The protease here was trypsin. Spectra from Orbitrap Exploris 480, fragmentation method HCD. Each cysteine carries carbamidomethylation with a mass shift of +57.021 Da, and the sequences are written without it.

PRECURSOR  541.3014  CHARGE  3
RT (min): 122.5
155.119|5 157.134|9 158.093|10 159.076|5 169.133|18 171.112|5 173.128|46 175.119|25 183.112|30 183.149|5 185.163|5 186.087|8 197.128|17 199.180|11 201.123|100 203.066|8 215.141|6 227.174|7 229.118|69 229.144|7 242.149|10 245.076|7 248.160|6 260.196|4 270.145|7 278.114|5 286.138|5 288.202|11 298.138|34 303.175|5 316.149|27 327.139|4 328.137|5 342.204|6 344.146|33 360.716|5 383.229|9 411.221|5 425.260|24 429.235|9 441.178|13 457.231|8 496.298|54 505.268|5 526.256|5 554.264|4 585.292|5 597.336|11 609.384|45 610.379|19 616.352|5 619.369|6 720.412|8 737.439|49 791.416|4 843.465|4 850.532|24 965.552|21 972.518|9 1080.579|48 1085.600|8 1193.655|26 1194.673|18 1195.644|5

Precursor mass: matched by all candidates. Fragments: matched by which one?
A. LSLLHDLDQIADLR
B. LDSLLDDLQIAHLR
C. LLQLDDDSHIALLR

Answer: B
Per candidate, the matched b and y ions number 3 for A, 14 for B and 3 for C.

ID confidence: 99%
What each peak is: y1-NH3 = 158.093 | y1 = 175.119 | int. LL-CO = 199.180 | a2 = 201.123 | int. DS = 203.066 | int. LL = 227.174 | b2 = 229.118 | int. LQ = 242.149 | y2 = 288.202 | b3-H2O = 298.138 | b3 = 316.149 | int. LLD = 342.204 | int. LDD = 344.146 | b4-H2O = 411.221 | y3 = 425.260 | b4 = 429.235 | int. LLDD = 457.231 | y4 = 496.298 | y10++ = 597.336 | y5 = 609.384 | y6-NH3 = 720.412 | y6 = 737.439 | y7 = 850.532 | y8 = 965.552 | y9 = 1080.579 | y10 = 1193.655